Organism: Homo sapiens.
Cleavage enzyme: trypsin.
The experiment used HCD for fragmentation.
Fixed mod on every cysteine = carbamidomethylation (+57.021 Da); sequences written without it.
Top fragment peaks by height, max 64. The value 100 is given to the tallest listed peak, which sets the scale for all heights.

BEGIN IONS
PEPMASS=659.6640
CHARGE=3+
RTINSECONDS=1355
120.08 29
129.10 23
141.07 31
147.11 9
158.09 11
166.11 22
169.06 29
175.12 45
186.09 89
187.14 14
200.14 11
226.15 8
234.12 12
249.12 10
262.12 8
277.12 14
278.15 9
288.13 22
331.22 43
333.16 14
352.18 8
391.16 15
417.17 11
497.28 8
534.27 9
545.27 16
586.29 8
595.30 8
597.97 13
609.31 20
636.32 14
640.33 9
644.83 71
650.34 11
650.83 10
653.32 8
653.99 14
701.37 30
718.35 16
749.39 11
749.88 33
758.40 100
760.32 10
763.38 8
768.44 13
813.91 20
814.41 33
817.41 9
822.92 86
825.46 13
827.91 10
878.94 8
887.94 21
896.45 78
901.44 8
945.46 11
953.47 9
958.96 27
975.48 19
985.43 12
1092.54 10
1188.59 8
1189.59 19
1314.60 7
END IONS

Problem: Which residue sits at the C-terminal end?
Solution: Residue: arginine (R).

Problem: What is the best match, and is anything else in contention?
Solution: ANFENLAKEKEQEDRR
Estimated probability: 0.99
Alternatives: none found

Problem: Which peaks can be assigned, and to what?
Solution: Imm-F (120.08), a2 (158.09), y2(2+) (166.11), b2-NH3 (169.06), y1 (175.12), b2 (186.09), AK internal (200.14), NF-CO internal (234.12), FE-CO internal (249.12), NF internal (262.12), FE internal (277.12), y2 (331.22), b3 (333.16), y5(2+) (352.18), NFE internal (391.16), y8(2+) (545.27), y14(3+) (597.97), y9(2+) (609.31), y10-NH3(2+) (636.32), y10(2+) (644.83), p-NH3(3+) (653.99), y11(2+) (701.37), y12-H2O(2+) (749.39), y12-NH3(2+) (749.88), y12(2+) (758.40), y13-H2O(2+) (813.91), y13-NH3(2+) (814.41), y13(2+) (822.92), y14-NH3(2+) (887.94), y14(2+) (896.45), y15(2+) (953.47)